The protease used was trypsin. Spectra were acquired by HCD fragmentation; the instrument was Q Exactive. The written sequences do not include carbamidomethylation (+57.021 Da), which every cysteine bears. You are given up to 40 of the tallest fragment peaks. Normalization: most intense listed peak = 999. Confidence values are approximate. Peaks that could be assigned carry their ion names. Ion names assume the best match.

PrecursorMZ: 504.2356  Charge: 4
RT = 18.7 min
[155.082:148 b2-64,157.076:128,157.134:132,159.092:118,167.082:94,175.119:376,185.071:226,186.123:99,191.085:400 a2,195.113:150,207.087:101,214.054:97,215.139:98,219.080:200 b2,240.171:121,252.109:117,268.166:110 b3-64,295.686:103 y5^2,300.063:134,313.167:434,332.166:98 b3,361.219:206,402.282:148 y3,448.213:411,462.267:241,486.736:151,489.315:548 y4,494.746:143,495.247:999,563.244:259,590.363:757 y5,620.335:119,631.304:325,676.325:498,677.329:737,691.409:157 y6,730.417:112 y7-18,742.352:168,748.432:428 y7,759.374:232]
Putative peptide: M[Oxidation]ALEGKDDNEM[Oxidation]GTTSVRK 90%
Elemental formula: C79H136N24O33S2
Monoisotopic mass: 2012.9143 Da
Precursor error: -0.5 ppm
Matched intensity: 32%
Backbone bonds with an ion: 7 of 17
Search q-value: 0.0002
Neutral mass: 2012.913 Da
Order not shown by the fragments: M1-A2, E4-M11, V16-K18